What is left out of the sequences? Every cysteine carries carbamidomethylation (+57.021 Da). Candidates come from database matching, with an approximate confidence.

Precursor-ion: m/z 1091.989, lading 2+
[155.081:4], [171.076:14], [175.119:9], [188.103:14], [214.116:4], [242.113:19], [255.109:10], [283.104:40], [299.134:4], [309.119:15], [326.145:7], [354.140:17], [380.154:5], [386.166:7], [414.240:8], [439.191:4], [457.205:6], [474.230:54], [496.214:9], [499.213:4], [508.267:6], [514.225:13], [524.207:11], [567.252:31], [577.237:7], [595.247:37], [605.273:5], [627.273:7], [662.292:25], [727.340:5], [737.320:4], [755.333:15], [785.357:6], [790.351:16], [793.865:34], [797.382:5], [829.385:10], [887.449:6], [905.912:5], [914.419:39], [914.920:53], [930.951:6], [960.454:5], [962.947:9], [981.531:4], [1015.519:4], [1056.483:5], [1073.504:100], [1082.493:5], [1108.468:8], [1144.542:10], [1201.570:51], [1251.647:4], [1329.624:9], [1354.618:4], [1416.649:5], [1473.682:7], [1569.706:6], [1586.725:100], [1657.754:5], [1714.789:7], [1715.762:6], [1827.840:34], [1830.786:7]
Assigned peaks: 155.081 int PG | 171.076 int P(ox)G | 175.119 y_1 | 242.113 int GAP(ox) | 283.104 b_4-H2O | 299.134 int GAP(ox)G | 354.140 b_5-H2O | 386.166 int P(ox)GSQ | 457.205 y_4-NH3 | 474.230 y_4 | 514.225 int P(ox)GSQGA | 605.273 y_5 | 662.292 y_6 | 785.357 y_16-NH3^2 | 790.351 y_7 | 793.865 y_16^2 | 829.385 y_17^2 | 960.454 y_9 | 1056.483 y_10-NH3 | 1073.504 y_10 | 1144.542 y_11 | 1201.570 y_12 | 1329.624 y_13 | 1416.649 y_14 | 1473.682 y_15 | 1569.706 y_16-NH3 | 1586.725 y_16 | 1657.754 y_17 | 1714.789 y_18
Top hit: GDAGAPGAP(ox)GSQGAP(ox)GLQGMP(ox)GER - favoured, 75%
Observed mass: 2181.963 Da

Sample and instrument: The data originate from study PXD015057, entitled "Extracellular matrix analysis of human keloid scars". This sample is of Homo sapiens origin. Experimental condition: material: dermis (de-epithelialized skin); extract: 4 M guanidine hydrochloride (integral ECM fraction). The protease used was trypsin. The instrument in this experiment was Q Exactive.